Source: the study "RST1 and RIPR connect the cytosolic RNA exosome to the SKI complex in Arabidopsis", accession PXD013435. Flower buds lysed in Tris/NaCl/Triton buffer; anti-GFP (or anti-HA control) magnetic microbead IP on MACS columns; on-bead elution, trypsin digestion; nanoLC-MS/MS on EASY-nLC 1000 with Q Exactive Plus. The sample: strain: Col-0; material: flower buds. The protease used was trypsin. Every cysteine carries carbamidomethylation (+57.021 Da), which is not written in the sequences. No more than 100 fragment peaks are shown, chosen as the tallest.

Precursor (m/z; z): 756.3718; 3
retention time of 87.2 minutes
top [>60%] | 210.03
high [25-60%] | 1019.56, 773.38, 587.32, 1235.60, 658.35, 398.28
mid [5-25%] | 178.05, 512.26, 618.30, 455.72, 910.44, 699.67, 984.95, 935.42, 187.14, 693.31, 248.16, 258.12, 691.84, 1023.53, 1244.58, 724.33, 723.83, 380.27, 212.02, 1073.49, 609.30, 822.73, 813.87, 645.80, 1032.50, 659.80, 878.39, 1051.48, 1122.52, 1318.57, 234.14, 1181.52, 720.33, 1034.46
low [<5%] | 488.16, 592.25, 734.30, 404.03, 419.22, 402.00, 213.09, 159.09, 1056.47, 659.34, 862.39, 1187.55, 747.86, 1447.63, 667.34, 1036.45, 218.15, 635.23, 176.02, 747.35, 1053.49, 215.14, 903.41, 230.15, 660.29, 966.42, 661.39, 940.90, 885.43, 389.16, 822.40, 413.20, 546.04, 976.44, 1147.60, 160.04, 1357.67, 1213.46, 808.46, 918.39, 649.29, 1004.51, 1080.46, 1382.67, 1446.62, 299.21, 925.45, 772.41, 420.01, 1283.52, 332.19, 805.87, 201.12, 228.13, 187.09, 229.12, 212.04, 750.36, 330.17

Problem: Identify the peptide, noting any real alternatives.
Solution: GIKVNEDEFPDLHDAPASNAK
Confidence: 0.99

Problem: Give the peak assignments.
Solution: 218.15 -> y2 +AK | 332.19 -> y3 +N | 419.22 -> y4 +S | 587.32 -> y6 +PA | 658.35 -> y7 +A | 773.38 -> y8 +D | 910.44 -> y9 +H | 455.72 -> y9²⁺ | 1023.53 -> y10 +L | 512.26 -> y10²⁺ | 1235.60 -> y12 +PD | 618.30 -> y12²⁺ | 1382.67 -> y13 +F | 691.84 -> y13²⁺ | 813.87 -> y15²⁺ +DE | 878.39 -> y16²⁺ +E | 935.42 -> y17²⁺ +N | 984.95 -> y18²⁺ +V | 699.67 -> y19³⁺ +K | 299.21 -> b3 +GIK | 398.28 -> b4 +V | 885.43 -> b8 | 1032.50 -> b9 +F | 1244.58 -> b11 +PD | 1357.67 -> b12 +L | 747.86 -> b13²⁺ +H | 201.12 -> y2-NH3 | 609.30 -> y12-H2O²⁺ | 747.35 -> y14-H2O²⁺ | 976.44 -> y18-NH3²⁺ | 380.27 -> b4-H2O | 1004.51 -> a9 | 750.36 -> precursor-H2O³⁺ | 213.09 -> int. PD | 229.12 -> int. DL | 488.16 -> int. NEDE | 649.29 -> int. PDLHDA